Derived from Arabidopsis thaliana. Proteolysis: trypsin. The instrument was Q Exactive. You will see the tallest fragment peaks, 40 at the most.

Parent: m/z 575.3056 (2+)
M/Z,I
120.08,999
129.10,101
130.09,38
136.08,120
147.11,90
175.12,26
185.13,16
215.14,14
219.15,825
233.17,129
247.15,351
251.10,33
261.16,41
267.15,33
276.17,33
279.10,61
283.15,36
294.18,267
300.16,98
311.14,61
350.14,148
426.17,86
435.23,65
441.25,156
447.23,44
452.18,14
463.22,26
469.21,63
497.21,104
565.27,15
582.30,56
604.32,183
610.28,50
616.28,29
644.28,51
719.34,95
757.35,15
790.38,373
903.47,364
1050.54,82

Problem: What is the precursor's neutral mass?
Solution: 1148.597 Da, from (m/z − 1.00728) × 2.

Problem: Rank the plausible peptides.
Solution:
1) VFIADYFFK | 99%

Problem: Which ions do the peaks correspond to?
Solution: 120.08 (Imm-F); 219.15 (a2); 790.38 (y6); 903.47 (y7); 247.15 (b2); 294.18 (y2); 604.32 (y4); 441.25 (y3); 350.14 (internal ADY); 233.17 (internal FI-CO); 136.08 (Imm-Y); 497.21 (internal ADYF); 129.10 (y1-H2O); 300.16 (internal IAD); 719.34 (y5); 147.11 (y1); 426.17 (internal DYF); 1050.54 (y8); 311.14 (internal YF); 279.10 (internal DY); 447.23 (internal FIAD); 261.16 (internal FI); 130.09 (y1-NH3); 283.15 (internal YF-CO); 251.10 (internal DY-CO); 276.17 (y2-H2O); 463.22 (internal IADY); 185.13 (internal IA)

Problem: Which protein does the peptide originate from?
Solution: beta-galactosidase (AT9943_LOCUS13609, A0A7G2EWN3), residues 297 to 305 (shared; other genes: 3).

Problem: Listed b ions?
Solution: b2.

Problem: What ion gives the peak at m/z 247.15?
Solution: Assignment for m/z 247.15: b2, i.e. the first 2 residues (VF), charge 1+.

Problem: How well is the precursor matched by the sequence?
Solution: m/z (calc) = 575.3026; error = +5.2 ppm.